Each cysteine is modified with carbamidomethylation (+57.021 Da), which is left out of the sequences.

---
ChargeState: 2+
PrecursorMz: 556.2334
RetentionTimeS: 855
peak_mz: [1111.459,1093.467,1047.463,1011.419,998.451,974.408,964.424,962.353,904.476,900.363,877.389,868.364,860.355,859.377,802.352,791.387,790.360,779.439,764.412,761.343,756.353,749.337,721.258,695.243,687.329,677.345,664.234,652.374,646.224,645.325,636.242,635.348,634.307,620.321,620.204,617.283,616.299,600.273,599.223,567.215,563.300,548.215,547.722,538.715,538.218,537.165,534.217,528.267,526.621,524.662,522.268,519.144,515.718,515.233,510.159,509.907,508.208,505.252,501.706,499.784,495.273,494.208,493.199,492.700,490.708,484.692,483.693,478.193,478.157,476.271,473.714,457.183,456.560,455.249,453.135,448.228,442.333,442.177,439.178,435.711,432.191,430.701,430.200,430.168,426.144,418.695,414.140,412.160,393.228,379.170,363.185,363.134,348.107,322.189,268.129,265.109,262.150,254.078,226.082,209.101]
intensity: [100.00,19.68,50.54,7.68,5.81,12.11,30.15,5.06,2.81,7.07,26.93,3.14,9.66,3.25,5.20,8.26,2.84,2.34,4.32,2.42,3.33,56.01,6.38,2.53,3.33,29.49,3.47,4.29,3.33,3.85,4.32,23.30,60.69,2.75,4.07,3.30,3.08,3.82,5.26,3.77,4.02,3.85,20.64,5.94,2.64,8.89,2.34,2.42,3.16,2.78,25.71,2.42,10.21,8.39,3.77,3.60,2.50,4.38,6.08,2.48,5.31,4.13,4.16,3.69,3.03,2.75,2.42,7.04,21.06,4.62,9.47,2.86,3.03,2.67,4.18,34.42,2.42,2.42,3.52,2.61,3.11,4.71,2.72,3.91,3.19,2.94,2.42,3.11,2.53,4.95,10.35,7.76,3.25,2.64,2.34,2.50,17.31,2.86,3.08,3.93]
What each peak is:
262.150	y2
448.228	y3
634.307	y4
749.337	y5
877.389	y6
964.424	y7
363.134	b3
478.157	b4
664.234	b5
616.299	y4-H2O
617.283	y4-NH3
859.377	y6-H2O
860.355	y6-NH3
430.200	y6-H2O²⁺
473.714	y7-H2O²⁺
646.224	b5-H2O
636.242	a5
547.722	parent-NH3²⁺
1111.459	parent
430.168	internal QDW
Top hit: M[Oxidation]SQDWWSR
Match confidence: 99%
Mods: oxidation on M1 | Elemental formula: C48H66N14O15S | Calculated mass: 1110.4553 Da | Error: -2.7 ppm | Matched intensity: 48% | Bonds covered: 6 of 7 | Measured neutral mass: 1110.452 Da | Residues the ladder does not order: S7-R8

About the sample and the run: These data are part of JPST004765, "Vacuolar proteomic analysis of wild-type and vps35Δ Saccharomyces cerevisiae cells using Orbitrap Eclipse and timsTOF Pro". Organism of origin: Saccharomyces cerevisiae. The sample: strain: BY4741; material: isolated vacuoles; genotype: wild type; time: stationary phase. Cleaved with trypsin.